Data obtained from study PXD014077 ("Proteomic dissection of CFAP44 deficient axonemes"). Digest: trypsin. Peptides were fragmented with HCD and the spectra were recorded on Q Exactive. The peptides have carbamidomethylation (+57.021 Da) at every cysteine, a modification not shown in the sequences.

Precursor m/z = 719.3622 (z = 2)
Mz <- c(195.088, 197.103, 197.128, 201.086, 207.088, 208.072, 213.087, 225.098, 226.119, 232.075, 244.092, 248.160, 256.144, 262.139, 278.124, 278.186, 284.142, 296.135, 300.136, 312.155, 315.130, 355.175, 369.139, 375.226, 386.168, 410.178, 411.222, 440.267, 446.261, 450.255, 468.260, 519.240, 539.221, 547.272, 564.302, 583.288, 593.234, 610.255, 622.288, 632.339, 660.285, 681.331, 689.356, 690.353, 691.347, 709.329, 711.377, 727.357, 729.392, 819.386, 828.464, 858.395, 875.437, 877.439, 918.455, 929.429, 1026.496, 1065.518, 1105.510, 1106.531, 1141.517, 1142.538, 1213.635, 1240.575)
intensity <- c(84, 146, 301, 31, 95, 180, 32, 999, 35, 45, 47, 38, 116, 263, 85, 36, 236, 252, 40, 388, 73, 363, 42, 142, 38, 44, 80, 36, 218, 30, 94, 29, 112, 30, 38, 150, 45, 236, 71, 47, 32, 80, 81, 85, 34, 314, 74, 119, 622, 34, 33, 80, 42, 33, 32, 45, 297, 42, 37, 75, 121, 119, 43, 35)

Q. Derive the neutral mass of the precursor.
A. 1436.710 Da, where the mass equals 2 times (m/z − 1.00728).

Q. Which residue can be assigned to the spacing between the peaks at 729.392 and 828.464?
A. The interval measures 99.072 and matches valine (V), residue mass 99.068.

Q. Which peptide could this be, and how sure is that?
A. SHANEAVPWALDK (firm, 99%)

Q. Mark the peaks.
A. y2 at 262.139, y3 at 375.226, y4 at 446.261, y5 at 632.339, y6 at 729.392, y7 at 828.464, y8^2 at 450.255, y11 at 1213.635, b2 at 225.098, b3 at 296.135, b4 at 410.178, b5 at 539.221, b6 at 610.255, b7 at 709.329, y6-18 at 711.377, b2-18 at 207.088, b3-18 at 278.124, b6-17 at 593.234, a2 at 197.103, a7 at 681.331, int. VP at 197.128, int. EA at 201.086, int. NE at 244.092, int. PW-28 at 256.144, int. PW at 284.142, int. ANE at 315.130, int. PWA at 355.175, int. ANEA at 386.168, int. PWAL at 468.260, int. PWALD at 583.288

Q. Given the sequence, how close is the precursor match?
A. The calculated m/z equals 719.3597; accordingly, the error equals +3.5 ppm.

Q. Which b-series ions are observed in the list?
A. b2, b3, b4, b5, b6 and b7.